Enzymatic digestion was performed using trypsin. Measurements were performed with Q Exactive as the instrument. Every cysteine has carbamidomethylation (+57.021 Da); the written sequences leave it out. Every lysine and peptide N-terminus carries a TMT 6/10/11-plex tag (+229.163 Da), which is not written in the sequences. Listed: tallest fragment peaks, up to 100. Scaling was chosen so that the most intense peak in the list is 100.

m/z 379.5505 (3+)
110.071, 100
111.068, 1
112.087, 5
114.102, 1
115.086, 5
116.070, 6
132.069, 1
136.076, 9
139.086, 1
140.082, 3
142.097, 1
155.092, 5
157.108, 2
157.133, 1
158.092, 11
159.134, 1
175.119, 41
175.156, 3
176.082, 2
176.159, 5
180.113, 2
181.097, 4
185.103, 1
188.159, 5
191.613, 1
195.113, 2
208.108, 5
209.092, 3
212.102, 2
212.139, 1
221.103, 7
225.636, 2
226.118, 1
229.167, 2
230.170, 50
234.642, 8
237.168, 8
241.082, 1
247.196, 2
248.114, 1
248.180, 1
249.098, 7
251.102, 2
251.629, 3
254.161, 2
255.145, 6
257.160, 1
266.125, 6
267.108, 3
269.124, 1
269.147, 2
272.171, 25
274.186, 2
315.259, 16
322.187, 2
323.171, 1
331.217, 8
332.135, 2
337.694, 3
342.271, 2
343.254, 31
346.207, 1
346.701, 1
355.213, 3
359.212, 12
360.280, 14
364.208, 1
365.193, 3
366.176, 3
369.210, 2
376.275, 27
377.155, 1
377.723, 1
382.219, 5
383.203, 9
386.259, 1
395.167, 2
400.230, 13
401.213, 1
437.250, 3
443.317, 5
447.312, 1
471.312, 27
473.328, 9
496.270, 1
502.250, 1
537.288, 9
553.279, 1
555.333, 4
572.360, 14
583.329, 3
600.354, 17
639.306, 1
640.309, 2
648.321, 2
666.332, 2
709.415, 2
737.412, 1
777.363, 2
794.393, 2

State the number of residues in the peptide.
It contains 7 residues.

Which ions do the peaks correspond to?
y1 175.119, y2 272.171, y3 400.230, y4 537.288, y4(2+) 269.147, y5 666.332, y6 794.393, b1 343.254, b2 471.312, b3 600.354, b4 737.412, b4(2+) 369.210, y1-18 157.108, y1-17 158.092, y2-18 254.161, y2-17 255.145, y3-18 382.219, y3-17 383.203, y5-18 648.321, y6-17 777.363, b3-17 583.329, a1 315.259, a2 443.317, a3 572.360, a4 709.415, int QP 226.118, int EH-18 249.098, int HQ 266.125, int EH 267.108, int QEH-18 377.155, int QEH 395.167, immonium H 110.071, immonium R-17 112.087, whole tag 230.170

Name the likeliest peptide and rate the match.
IQEHQPR, 0.99

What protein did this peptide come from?
Serine incorporator 3 (SERINC3, Q13530), residues 260 to 266.

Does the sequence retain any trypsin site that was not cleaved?
None present.